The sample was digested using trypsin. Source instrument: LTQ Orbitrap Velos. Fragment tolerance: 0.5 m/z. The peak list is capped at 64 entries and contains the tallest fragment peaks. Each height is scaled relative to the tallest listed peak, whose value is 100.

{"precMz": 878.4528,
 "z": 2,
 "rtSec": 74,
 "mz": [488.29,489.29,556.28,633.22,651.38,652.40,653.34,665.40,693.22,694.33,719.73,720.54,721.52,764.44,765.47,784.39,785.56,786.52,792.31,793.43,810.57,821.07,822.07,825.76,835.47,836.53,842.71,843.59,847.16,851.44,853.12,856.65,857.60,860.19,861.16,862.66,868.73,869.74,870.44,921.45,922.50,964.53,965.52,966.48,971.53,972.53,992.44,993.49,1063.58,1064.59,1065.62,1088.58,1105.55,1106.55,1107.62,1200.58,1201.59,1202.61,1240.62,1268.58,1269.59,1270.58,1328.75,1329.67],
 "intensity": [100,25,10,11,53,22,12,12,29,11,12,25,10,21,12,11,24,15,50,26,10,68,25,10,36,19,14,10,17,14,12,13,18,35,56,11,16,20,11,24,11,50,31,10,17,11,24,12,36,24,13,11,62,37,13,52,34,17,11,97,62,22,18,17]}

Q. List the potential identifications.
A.
- DALQQHVEALYPMLK	confident, 99%

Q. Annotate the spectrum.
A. 488.29 y4, 489.29 y4 M+1, 556.28 b5, 651.38 y5, 652.40 y5 M+1, 693.22 b6, 694.33 b6 M+1, 764.44 y6, 765.47 y6 M+1, 785.56 y13 2+, 792.31 b7, 793.43 b7 M+1, 821.07 y14 2+, 835.47 y7, 836.53 y7 M+1, 869.74 parent-H2O 2+, 921.45 b8, 922.50 b8 M+1, 964.53 y8, 965.52 y8 M+1, 992.44 b9, 993.49 b9 M+1, 1063.58 y9, 1064.59 y9 M+1, 1088.58 b10-NH3, 1105.55 b10, 1106.55 b10 M+1, 1200.58 y10, 1201.59 y10 M+1, 1240.62 a11, 1268.58 b11, 1269.59 b11 M+1, 1328.75 y11, 1329.67 y11 M+1